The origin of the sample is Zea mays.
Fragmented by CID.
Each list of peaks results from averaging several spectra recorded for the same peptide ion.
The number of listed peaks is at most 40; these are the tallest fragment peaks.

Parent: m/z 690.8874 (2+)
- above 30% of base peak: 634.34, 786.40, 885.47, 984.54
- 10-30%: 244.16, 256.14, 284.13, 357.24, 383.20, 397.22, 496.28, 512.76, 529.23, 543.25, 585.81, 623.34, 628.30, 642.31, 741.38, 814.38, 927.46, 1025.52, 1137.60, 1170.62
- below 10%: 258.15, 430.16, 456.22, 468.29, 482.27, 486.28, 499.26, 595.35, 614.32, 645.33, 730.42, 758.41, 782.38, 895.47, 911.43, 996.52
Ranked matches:
* LPWVVYHELPK: very high, 99%
Chemical formula: C69H101N15O15 | Monoisotopic mass: 1379.7602 Da | Bond coverage: 9 of 10 | Residues the ladder does not order: P10-K11
Assignments: y2 (244.16); internal PW-28 (256.14); internal PW (284.13); y3 (357.24); internal PWV (383.20); b3 (397.22); internal YHE (430.16); a4 (468.29); internal PWVV (482.27); y4 (486.28); b4 (496.28); internal VVYH (499.26); b8^2 (512.76); internal VYHE (529.23); internal YHEL (543.25); y9^2 (585.81); b5 (595.35); y5 (623.34); y10^2 (634.34); internal PWVVY (645.33); a6 (730.42); b6 (758.41); internal PWVVYH (782.38); y6 (786.40); y7 (885.47); b7 (895.47); y8 (984.54); b9 (1137.60); y9 (1170.62)